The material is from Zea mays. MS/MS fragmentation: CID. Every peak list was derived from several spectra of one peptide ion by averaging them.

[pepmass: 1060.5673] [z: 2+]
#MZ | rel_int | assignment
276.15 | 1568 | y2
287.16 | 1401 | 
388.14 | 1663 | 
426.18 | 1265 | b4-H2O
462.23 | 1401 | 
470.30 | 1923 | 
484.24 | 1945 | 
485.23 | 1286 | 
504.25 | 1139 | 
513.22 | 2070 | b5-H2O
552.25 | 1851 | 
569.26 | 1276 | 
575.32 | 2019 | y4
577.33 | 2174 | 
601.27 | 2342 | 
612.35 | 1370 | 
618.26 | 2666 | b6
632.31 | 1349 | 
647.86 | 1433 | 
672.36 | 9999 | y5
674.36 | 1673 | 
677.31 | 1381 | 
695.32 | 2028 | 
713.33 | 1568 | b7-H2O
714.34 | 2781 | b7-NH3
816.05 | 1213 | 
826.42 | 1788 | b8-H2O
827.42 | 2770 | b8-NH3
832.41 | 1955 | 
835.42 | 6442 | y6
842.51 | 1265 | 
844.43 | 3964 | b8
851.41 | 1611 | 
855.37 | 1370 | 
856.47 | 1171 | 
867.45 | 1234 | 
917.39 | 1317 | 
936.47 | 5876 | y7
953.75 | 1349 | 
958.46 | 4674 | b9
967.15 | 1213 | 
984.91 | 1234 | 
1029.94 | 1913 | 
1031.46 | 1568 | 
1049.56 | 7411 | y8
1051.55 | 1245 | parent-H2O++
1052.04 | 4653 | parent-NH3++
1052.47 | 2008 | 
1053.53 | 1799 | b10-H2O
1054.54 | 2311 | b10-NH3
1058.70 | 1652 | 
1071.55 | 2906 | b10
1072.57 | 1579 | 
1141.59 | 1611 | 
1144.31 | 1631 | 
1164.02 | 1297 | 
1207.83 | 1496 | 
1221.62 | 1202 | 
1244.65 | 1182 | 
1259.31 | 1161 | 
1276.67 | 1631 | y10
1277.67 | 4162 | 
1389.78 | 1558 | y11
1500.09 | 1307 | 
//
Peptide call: ESINSSLLNLLTYPWIEK
Reliability: 99%
PTMs: none
Calculated mass: 2119.1201 Da
Order not shown by the fragments: E1-S6, W15-I16, E17-K18